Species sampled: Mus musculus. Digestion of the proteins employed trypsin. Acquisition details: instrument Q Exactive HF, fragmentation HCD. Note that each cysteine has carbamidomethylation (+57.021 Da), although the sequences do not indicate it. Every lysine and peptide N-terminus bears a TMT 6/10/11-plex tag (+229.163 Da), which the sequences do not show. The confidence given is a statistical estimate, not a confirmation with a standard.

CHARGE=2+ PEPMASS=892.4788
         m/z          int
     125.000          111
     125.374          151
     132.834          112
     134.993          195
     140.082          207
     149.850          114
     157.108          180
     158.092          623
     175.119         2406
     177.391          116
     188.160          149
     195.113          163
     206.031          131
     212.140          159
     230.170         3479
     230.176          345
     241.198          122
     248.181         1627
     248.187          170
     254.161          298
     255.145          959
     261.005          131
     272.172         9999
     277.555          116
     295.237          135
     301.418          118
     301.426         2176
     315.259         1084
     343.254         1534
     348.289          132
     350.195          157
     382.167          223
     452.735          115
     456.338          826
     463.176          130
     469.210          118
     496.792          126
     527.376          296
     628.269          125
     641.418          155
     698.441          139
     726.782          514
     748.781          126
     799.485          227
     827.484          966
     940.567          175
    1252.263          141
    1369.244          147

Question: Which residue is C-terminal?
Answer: It is arginine (R).

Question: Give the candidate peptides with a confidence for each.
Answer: ILANGEIVQDDDPR (prob. 0.99)

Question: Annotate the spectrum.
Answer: 157.108: y1-H2O, 158.092: y1-NH3, 175.119: y1, 230.170: tag ion, 254.161: y2-H2O, 255.145: y2-NH3, 272.172: y2, 315.259: a1, 343.254: b1, 456.338: b2, 527.376: b3, 641.418: b4, 698.441: b5, 799.485: a6, 827.484: b6, 940.567: b7

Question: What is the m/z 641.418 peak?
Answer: m/z 641.418: b4, the first 4 residues (ILAN), charge 1+.

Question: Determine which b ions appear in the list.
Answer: b1, b2, b3, b4, b5, b6 and b7.

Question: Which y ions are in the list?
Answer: y1 and y2.